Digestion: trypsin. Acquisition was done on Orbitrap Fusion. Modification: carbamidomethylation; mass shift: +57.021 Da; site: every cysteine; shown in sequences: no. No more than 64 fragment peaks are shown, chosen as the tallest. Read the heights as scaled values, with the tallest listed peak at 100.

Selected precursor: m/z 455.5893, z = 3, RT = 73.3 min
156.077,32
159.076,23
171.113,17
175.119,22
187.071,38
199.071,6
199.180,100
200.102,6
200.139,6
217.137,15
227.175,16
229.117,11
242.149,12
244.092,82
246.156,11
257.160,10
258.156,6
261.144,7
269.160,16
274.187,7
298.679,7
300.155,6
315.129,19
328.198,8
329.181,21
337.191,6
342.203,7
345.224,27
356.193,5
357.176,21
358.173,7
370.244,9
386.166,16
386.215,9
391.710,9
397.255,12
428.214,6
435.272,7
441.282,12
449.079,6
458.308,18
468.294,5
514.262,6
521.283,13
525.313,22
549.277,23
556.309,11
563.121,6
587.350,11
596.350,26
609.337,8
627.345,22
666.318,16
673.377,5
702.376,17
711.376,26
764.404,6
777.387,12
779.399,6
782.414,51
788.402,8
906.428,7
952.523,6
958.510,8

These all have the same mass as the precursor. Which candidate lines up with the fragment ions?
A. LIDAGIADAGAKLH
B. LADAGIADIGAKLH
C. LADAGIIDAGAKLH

A, that is, LIDAGIADAGAKLH. The matched b and y ions number 14 for A, 7 for B and 11 for C.

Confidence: almost certain
Matched peaks:
y1: 156.077
a2: 199.180
AGA internal: 200.102
b2: 227.175
AGI internal: 242.149
DAG internal: 244.092
GAK internal: 257.160
y2: 269.160
y6^2: 298.679
IDA internal: 300.155
ADAG internal: 315.129
AGAK internal: 328.198
b3: 342.203
y7^2: 356.193
IDAG internal: 357.176
GAKL internal: 370.244
y8^2: 391.710
y3: 397.255
y4: 468.294
y5: 525.313
y6: 596.350
y7: 711.376
y8-H2O: 764.404
y8: 782.414
y10: 952.523
Likely interfering peptide: IPAQAVDTHIFR, 3+, precursor 456.59. Ions: y1 175.119, y3 435.272, y5 673.377, y6 788.402, y8 958.510